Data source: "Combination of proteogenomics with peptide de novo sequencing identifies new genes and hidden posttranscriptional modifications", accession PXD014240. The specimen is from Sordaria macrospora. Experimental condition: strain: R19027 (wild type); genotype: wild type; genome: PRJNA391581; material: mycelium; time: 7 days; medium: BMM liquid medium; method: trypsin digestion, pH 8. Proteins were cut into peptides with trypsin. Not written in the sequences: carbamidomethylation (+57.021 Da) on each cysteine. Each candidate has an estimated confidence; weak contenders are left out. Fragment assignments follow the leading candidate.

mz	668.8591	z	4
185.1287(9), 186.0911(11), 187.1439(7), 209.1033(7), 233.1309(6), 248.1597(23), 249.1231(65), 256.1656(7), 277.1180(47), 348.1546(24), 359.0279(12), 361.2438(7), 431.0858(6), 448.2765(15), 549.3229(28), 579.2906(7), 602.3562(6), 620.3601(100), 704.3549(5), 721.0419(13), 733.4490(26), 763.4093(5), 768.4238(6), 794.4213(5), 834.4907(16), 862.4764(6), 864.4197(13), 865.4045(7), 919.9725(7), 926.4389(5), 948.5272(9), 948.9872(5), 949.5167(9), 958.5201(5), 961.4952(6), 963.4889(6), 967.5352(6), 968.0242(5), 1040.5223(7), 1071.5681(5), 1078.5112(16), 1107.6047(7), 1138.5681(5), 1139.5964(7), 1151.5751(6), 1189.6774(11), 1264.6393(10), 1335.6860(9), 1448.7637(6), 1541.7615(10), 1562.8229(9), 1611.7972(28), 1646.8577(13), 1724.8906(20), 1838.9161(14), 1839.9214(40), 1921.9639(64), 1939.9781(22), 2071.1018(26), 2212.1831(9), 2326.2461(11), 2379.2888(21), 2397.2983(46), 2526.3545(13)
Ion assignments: 248.1597 y2, 361.2438 y3, 448.2765 y4, 549.3229 y5, 620.3601 y6, 733.4490 y7, 834.4907 y8, 948.5272 y9, 1189.6774 y12, 2212.1831 y22, 277.1180 b2, 348.1546 b3, 926.4389 b9, 1611.7972 b16, 1724.8906 b17, 1838.9161 b18, 919.9725 b18(2+), 1939.9781 b19, 602.3562 y6-18, 958.5201 y19-17(2+), 2379.2888 y24-17, 1921.9639 b19-18, 961.4952 b19-18(2+), 249.1231 a2, 185.1287 internal-AL, 209.1033 internal-AH, 256.1656 internal-ALA
Proposed peptide: FEALAAHDALVHAHGALNTLATSLTK
Confidence: high
Mods: none; Molecular formula: C119H190N34O36; Theoretical neutral mass: 2671.4082 Da; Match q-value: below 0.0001; Protein match: fumarate hydratase (SMACR_05224, A0A8S8ZTA8); Protein positions: 331-356; Measured neutral mass: 2671.407 Da; Stretches of unproven order: F1-E2, A5-A9, L10-H14, G15-A16, T25-K26